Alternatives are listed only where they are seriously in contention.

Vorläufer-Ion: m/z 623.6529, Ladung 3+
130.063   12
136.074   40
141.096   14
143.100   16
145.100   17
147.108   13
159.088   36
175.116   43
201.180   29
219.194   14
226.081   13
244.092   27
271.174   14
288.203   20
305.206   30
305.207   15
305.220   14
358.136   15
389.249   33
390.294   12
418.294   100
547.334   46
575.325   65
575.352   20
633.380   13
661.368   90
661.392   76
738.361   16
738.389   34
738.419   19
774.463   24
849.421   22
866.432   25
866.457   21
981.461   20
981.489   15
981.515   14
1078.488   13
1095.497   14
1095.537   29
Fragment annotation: 175.116 = y1 +R | 288.203 = y2 +L | 389.249 = y3 +T | 575.325 = y4 +W | 738.389 = y5 +Y | 866.457 = y6 +Q | 981.489 = y7 +D | 1095.537 = y8 +N | 418.294 = b1 +[iTRAQ8plex]-I | 547.334 = b2 +E | 661.392 = b3 +N | 774.463 = b4 +I | 271.174 = y2-NH3 | 849.421 = y6-NH3 | 1078.488 = y8-NH3 | 390.294 = a1 | 633.380 = a3 | 226.081 = int EN-H2O | 244.092 = int EN | 358.136 = int NDQ | 136.074 = imm(Y)
Best candidate: [iTRAQ8plex]-IENINDQYWTLR - near certain
Modifications: an iTRAQ 8-plex tag on the N-terminus
Formula: C77[13C]7H129N22[15N]O25
Calculated monoisotopic mass: 1867.9735 Da
Precursor error: -19.6 ppm
Intensity explained: 61%
Cleavages seen: 11 of 11
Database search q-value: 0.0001
Order not shown by the fragments: none

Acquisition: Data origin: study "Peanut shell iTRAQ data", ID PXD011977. Organism: Arachis hypogaea. Recorded for this sample: run type: fraction series; material: shell; extract: high-pH reversed-phase peptide fraction; itraq channels: mixed treatment conditions. The sample was digested using trypsin. Note that the instrument was TripleTOF 5600.